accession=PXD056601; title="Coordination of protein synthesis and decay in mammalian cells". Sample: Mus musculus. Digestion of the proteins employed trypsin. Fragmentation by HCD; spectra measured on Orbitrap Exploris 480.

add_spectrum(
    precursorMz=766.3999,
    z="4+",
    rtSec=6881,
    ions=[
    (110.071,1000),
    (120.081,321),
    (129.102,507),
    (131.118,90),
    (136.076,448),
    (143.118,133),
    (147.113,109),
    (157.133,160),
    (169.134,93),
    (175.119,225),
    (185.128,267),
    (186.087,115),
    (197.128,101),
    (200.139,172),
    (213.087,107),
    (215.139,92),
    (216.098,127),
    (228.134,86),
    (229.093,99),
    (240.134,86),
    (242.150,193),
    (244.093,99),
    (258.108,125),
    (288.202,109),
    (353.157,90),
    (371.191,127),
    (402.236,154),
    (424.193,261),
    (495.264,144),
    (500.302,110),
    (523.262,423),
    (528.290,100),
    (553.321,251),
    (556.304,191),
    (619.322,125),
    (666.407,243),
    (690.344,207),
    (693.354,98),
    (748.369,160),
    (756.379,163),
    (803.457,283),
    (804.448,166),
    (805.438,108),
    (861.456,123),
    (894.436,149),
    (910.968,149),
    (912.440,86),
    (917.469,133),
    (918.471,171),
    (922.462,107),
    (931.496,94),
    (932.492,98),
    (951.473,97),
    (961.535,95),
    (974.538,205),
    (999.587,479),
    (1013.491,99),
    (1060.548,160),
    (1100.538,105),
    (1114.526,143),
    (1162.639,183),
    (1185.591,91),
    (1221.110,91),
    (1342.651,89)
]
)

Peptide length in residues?
Its length is 28 residues.

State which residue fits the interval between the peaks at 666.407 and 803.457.
A gap of 137.050 fits histidine (H), residue mass 137.059.

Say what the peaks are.
| m/z | ion |
|---|---|
| 110.071 | H immonium |
| 999.587 | y9 |
| 136.076 | Y immonium |
| 523.262 | b6 |
| 120.081 | F immonium |
| 803.457 | y7 |
| 185.128 | int(LA) |
| 424.193 | b5 |
| 553.321 | y5 |
| 666.407 | y6 |
| 175.119 | y1 |
| 974.538 | b10 |
| 242.150 | int(QI) |
| 556.304 | b11(2+) |
| 1162.639 | y10 |
| 748.369 | b8 |
| 157.133 | int(LA-28) |
| 402.236 | y7(2+) |
| 910.968 | y16(2+) |
| 894.436 | b17(2+) |
| 495.264 | a6 |
| 216.098 | b3 |
| 861.456 | b9 |
| 500.302 | y9(2+) |
| 213.087 | int(PD) |
| 197.128 | int(VP) |
| 169.134 | int(VP-28) |
| 353.157 | b4 |

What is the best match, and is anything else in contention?
SGAHAVPQILHMPDFEGLYPVHLAVHAR [confident]